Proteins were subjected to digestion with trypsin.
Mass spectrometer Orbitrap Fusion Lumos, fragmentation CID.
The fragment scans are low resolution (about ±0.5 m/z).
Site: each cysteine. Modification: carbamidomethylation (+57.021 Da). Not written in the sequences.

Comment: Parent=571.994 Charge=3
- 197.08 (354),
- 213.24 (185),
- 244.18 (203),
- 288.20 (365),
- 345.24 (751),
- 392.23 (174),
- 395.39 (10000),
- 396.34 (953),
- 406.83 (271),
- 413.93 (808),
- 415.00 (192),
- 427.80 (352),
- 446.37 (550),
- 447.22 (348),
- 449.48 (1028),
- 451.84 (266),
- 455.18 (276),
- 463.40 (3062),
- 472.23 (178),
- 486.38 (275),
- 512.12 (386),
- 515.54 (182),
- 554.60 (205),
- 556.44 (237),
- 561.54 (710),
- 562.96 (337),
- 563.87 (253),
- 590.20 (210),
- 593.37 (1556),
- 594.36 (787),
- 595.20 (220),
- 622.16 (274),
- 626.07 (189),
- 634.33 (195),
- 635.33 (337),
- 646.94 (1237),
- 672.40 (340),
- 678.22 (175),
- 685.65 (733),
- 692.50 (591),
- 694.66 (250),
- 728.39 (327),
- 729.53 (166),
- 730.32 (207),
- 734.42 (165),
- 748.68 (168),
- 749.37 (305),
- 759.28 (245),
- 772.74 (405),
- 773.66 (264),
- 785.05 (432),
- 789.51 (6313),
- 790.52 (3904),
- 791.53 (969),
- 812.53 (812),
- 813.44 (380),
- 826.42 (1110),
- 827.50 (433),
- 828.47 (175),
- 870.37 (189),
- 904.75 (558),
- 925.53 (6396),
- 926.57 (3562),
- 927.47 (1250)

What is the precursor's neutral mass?
That works out to 1712.960 Da: (m/z − 1.00728) × 3.

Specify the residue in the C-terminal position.
Residue: arginine (R).

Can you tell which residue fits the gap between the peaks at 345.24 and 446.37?
The distance between the peaks is 101.13, which fits the residue mass of threonine (T), 101.05.

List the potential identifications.
VAAGRDELLPVFTGIR
Certainty: 0.99

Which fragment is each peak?
y2 288.20
y3 345.24
y7^2+ 395.39
b8^2+ 406.83
y4 446.37
y8^2+ 451.84
b9^2+ 463.40
b11^2+ 561.54
y5 593.37
y5 iso1 594.36
y6 692.50
y7 789.51
y7 iso1 790.52
b8 812.53
b8 iso1 813.44
b9 925.53
b9 iso1 926.57

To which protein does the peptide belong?
Beta sliding clamp (L860_06145, A0A9X5R0Y5), residues 141 to 156; the same sequence is also encoded elsewhere (other genes: 1).

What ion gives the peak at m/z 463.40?
The peak at m/z 463.40 belongs to b9^2+, i.e. the first 9 residues (VAAGRDELL), charge 2+.

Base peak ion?
At m/z 395.39 the ion is y7^2+, which denotes the last 7 residues (PVFTGIR), charge 2+.